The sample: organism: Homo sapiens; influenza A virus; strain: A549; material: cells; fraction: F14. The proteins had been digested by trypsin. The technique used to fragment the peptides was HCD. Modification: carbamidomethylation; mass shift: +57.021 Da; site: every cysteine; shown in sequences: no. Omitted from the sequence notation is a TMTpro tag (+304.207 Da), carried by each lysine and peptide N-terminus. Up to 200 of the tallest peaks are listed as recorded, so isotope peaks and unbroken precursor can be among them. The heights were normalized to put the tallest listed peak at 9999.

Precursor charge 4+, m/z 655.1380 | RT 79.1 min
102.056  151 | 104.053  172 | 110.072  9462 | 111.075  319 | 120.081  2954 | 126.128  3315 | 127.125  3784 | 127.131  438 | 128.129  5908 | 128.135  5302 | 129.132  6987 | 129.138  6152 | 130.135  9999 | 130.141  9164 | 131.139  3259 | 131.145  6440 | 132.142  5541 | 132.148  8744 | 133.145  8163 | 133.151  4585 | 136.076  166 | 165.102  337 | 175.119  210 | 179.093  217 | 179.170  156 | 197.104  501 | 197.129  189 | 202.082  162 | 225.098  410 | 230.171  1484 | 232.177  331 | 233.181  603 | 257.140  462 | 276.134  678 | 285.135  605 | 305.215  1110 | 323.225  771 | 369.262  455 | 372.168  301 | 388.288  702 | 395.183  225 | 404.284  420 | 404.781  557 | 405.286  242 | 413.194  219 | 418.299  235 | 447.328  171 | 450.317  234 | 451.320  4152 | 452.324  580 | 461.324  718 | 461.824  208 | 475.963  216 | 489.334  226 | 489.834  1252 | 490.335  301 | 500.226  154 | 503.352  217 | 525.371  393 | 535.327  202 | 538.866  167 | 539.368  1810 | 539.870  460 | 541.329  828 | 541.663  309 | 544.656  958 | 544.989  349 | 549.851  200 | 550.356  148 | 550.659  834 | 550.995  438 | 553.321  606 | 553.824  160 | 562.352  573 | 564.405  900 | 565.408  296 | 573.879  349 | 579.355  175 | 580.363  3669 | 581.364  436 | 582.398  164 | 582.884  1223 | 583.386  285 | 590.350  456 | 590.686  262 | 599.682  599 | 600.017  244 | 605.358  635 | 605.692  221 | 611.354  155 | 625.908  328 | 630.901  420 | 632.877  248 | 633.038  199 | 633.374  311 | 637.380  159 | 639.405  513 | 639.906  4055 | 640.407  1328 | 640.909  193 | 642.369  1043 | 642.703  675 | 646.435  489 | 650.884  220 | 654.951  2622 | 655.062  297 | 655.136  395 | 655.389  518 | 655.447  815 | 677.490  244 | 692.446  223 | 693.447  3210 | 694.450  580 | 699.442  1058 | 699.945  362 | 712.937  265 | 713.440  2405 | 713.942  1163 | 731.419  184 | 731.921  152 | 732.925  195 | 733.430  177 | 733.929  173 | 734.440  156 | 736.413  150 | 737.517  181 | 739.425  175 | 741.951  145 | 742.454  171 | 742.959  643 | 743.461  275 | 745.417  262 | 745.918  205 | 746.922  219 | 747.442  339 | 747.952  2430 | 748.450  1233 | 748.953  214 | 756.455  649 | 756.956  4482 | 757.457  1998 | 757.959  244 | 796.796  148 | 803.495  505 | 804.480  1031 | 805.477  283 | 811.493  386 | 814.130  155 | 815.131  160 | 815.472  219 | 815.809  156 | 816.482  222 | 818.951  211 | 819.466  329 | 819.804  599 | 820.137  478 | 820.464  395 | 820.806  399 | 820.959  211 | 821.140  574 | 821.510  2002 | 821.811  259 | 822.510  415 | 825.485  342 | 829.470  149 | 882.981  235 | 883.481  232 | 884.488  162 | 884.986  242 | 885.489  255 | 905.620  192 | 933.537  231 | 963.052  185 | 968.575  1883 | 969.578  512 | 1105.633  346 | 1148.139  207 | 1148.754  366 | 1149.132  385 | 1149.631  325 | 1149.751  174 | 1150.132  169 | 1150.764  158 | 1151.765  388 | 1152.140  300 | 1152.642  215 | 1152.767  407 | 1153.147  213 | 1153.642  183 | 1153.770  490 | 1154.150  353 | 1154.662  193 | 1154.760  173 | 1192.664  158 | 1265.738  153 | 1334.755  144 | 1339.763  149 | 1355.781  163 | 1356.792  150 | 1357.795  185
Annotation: y1+ 451.32; y2+ 580.36; y3+ 693.45; y4+ 821.51; y5+ 968.58; y6+ 1105.63; y6++ 553.32; y7+ 1192.66; b1+ 737.52; b1++ 369.26; b2++ 404.78; b3++ 461.32; b4++ 489.83; b5++ 539.37; b6++ 582.88; b7++ 639.91; b8++ 713.44; b9++ 756.96; b10++ 825.49; b10+++ 550.66; b11+++ 599.68; b12++ 963.05; b12+++ 642.37; y2-H2O+ 562.35; y4-H2O+ 803.50; y4-NH3+ 804.48; b6-H2O++ 573.88; b7-H2O++ 630.90; b9-H2O++ 747.95; b10-H2O++ 816.48; prec-NH3++++ 650.88; prec++++ 655.14; int(SH-CO) 197.10; int(SN) 202.08; int(SH) 225.10; int(HF-CO) 257.14; int(FQ) 276.13; int(HF) 285.14; int(FSH) 372.17; int(HFQ) 413.19; int(SHFQ) 500.23; imm(E) 102.06; imm(H) 110.07; imm(F) 120.08; intact tag 305.22; reporter ion 126.13; reporter ion 127.13; reporter ion 127.13; reporter ion 128.13; reporter ion 128.14; reporter ion 129.13; reporter ion 129.14; reporter ion 130.14; reporter ion 130.14; reporter ion 131.14; reporter ion 131.15; reporter ion 132.14; reporter ion 132.15; reporter ion 133.15; reporter ion 133.15; imm(H) iso1 111.08; b2++ iso1 405.29; y1+ iso1 452.32; b3++ iso1 461.82; b4++ iso1 490.34; b5++ iso1 539.87; b10+++ iso1 551.00; y6++ iso1 553.82; y2+ iso1 581.36; b6++ iso1 583.39; b11+++ iso1 600.02; b7++ iso1 640.41; b7++ iso2 640.91; b12+++ iso1 642.70; prec++++ iso1 655.39; y3+ iso1 694.45; b8++ iso1 713.94; b9-H2O++ iso1 748.45; b9-H2O++ iso2 748.95; b9++ iso1 757.46; b9++ iso2 757.96; y4-NH3+ iso1 805.48; y4+ iso1 822.51; y5+ iso1 969.58
Best candidate: KALGVSNFSHFQIEK (almost certain, 99%)
PTMs: only the fixed ones
Chemical formula: C102[13C]21H196N24[15N]6O31
Error: +0.7 ppm
Explained intensity: 81%
Cleavages seen: 14 of 14
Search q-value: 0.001
Order not shown by the fragments: none